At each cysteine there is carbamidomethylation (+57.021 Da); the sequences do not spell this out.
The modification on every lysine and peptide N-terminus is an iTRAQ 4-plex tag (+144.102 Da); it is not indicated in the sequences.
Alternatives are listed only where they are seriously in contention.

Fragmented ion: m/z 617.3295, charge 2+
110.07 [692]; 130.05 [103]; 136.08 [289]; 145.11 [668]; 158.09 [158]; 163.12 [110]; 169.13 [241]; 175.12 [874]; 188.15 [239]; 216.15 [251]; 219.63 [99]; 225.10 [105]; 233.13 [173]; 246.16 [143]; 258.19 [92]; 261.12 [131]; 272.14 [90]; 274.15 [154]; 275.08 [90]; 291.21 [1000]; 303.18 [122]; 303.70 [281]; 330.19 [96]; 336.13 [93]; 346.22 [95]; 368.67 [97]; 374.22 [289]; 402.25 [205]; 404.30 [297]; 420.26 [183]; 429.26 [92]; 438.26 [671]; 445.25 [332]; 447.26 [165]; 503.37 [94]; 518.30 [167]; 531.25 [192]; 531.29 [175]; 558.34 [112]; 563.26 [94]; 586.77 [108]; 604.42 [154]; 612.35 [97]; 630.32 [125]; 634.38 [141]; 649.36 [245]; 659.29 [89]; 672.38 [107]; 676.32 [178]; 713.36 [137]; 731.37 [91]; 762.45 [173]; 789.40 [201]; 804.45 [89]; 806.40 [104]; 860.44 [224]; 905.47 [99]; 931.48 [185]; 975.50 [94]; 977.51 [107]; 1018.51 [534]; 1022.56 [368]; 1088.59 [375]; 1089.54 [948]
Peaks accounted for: 175.12 y1 +R; 402.25 y3 +LN; 676.32 y5 +NC; 789.40 y6 +L; 860.44 y7 +A; 931.48 y8 +A; 1018.51 y9 +S; 216.15 b1 +A; 303.18 b2 +S; 374.22 b3 +A; 445.25 b4 +A; 558.34 b5 +L; 672.38 b6 +N; 158.09 y1-NH3; 272.14 y2-NH3; 659.29 y5-NH3; 188.15 a1; 346.22 a3; 145.11 intact tag
Peptide matches:
* ASAALNCLNR: 99%
Chemical formula: C47[13C]3H88N17[15N]O16S
Mass error: +2.2 ppm
Explained intensity: 34%
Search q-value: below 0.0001
Protein: Rapamycin-insensitive companion of mTOR (Rictor, Q6QI06)
Organism: Mus musculus
Observed mass: 1232.644 Da
Order not fixed by the main ion series: L8-N9

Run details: Sample: Mus musculus. Recorded for this sample: material: sperm; itraq mix: Cmtm4 knockout and wild type. Digestion of the proteins employed trypsin. Analysis was carried out on Q Exactive.